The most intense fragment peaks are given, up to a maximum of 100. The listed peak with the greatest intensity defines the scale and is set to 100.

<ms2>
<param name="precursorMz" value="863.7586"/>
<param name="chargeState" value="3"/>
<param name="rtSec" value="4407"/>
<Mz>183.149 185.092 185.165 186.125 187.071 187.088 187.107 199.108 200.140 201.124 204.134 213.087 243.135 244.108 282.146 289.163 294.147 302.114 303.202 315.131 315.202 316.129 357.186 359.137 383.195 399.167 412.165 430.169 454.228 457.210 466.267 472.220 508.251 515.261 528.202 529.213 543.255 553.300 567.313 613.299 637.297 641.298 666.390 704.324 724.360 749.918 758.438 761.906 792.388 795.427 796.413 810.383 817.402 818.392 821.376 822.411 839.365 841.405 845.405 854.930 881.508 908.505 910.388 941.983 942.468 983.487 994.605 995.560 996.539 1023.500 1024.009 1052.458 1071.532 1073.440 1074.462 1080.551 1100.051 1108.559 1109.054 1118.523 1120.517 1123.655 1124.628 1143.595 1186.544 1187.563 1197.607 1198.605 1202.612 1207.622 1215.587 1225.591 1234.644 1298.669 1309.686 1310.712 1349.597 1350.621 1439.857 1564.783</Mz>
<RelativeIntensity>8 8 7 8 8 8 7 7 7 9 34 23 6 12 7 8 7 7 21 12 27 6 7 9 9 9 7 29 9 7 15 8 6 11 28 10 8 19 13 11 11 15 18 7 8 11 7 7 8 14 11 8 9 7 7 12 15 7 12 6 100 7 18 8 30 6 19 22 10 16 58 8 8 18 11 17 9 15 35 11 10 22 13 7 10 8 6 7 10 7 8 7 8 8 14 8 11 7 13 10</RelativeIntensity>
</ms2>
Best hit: ADWGLYYRPIEDN[Deamidated]SLELSYVGK
Confidence: moderate, 65%
Runners-up: ADWGLYYRPIEDN[Deamidated]SLEISYVGK (very weak, 30%)
Mass alone cannot separate the I and L versions.
Observed mass: 2588.254 Da
Peak identities, taking the likeliest candidate:
204.134  y2 +GK
303.202  y3 +V
466.267  y4 +Y
553.300  y5 +S
666.390  y6 +L
795.427  y7 +E
908.505  y8 +L
995.560  y9 +S
1225.591  y11 +DN[Deamidated]
613.299  y11^2+
1564.783  y14 +PIE
942.468  y16^2+ +YR
1024.009  y17^2+ +Y
1080.551  y18^2+ +L
1109.054  y19^2+ +G
187.071  b2 +AD
430.169  b4 +WG
543.255  b5 +L
186.125  y2-H2O
187.107  y2-NH3
1071.532  y18-H2O^2+
1100.051  y19-H2O^2+
412.165  b4-H2O
515.261  a5
359.137  int(DWG)
472.220  int(DWGL)

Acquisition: organism=Maribacter sp. MAR_2009_72. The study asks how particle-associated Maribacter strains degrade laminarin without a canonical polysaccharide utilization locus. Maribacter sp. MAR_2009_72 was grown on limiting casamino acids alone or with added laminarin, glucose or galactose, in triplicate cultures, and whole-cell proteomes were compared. Experimental condition: strain: MAR_2009_72 (DSM 29384); material: cells; medium: HaHa_100V with 0.3 g/L casamino acids; treatment: galactose; dose: 2 g/L; time: harvest at OD600 0.25. Digest: trypsin. Acquisition details: instrument Q Exactive HF, fragmentation HCD.